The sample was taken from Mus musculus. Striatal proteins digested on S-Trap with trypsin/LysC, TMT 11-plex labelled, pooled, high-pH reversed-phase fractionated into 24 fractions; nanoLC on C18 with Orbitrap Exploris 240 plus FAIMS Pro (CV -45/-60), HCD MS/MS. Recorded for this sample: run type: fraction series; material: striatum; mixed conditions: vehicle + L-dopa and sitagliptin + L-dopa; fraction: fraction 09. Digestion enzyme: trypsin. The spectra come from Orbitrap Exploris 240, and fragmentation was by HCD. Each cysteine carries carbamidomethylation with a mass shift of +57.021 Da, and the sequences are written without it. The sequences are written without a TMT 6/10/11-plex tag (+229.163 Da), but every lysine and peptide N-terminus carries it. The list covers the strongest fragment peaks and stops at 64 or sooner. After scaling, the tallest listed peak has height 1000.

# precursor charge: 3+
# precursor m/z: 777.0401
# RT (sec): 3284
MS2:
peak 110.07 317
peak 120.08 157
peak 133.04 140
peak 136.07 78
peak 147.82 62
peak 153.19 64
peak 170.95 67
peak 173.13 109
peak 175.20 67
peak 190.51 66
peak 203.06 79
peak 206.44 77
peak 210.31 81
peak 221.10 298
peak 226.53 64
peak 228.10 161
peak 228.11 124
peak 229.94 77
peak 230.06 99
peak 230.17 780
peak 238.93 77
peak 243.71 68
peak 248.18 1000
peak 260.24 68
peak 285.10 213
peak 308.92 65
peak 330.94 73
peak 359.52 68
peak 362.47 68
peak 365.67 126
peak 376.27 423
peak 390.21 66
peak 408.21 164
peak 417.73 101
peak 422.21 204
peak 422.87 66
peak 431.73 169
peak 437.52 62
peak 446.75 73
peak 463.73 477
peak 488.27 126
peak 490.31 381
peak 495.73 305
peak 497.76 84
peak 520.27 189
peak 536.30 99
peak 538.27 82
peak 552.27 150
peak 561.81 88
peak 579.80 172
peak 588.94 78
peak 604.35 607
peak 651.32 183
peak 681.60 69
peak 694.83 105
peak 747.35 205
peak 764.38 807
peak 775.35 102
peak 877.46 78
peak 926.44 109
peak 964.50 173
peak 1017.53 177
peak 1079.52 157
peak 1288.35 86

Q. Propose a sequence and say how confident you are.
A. M(ox)HESLM(ox)LFDSICNNK
Confidence in the match: 99%

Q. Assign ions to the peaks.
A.
y4: 764.38
cleaved tag: 230.17
y3: 604.35
y1: 376.27
y2: 490.31
H immonium: 110.07
b6(2+): 495.73
y4-NH3: 747.35
b5(2+): 422.21
y6: 964.50
F immonium: 120.08
y7: 1079.52
b7(2+): 552.27
C(cam) immonium: 133.04
b4(2+): 365.67
b6-CH4SO: 926.44
y5: 877.46

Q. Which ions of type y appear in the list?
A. y1, y2, y3, y4, y5, y6 and y7.